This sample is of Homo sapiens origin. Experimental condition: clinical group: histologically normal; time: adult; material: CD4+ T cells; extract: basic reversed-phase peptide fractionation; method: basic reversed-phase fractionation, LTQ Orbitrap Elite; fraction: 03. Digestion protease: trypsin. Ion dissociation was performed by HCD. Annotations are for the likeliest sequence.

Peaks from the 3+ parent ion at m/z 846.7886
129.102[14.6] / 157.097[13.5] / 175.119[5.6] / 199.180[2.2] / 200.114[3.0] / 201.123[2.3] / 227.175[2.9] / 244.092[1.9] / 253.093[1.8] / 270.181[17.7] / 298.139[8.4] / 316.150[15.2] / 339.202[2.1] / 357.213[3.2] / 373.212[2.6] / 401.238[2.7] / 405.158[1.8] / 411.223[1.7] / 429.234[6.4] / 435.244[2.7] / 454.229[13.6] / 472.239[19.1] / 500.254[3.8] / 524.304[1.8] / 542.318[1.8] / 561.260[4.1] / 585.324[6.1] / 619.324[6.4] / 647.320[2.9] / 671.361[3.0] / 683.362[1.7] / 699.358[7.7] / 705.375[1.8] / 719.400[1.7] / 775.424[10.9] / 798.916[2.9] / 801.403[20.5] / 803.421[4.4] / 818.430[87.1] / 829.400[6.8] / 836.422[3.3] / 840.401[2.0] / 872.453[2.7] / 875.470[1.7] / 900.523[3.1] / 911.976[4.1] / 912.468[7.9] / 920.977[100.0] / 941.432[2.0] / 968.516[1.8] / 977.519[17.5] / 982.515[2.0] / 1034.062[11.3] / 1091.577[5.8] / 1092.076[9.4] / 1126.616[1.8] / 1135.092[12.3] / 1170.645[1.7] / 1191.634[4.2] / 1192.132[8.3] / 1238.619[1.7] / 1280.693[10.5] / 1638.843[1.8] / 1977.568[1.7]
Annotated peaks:
- a1, 129.102
- b1, 157.097
- y1, 175.119
- internal LL-28, 199.180
- internal LS, 201.123
- internal LL, 227.175
- b2, 270.181
- internal LSD-18, 298.139
- internal LSD, 316.150
- b3-18, 339.202
- b3, 357.213
- internal PFC[Carbamidomethyl], 405.158
- internal LSDL, 429.234
- b4-18, 454.229
- b4, 472.239
- internal PFC[Carbamidomethyl]R, 561.260
- b5, 585.324
- y15^2, 798.916
- y16^2, 872.453
- y9, 900.523
- y17-18^2, 911.976
- b16^2, 912.468
- y17^2, 920.977
- y18-18^2, 968.516
- y18^2, 977.519
- y19^2, 1034.062
- y20^2, 1091.577
- y20^2+i, 1092.076
- y11, 1126.616
- y21^2, 1135.092
- y22^2, 1191.634
- y22^2+i, 1192.132
- y13, 1280.693
- b14, 1638.843
First choice: [Carbamyl]-ILSDLLPFC[Carbamidomethyl]RPGPEGQLAATALR [0.99]
Elemental formula: C112H184N32O33S
Monoisotopic mass: 2537.3424 Da
Precursor error: +0.6 ppm
Share of listed intensity explained: 64%
Bonds covered: 13 of 22
Protein: Rho guanine nucleotide exchange factor 1 (ARHGEF1, Q92888)
Protein's organism: Homo sapiens
Neutral mass: 2537.344 Da
Residues whose order the peaks leave open: C9-R10, P11-G12, P13-E14, G15-Q16, L17-L22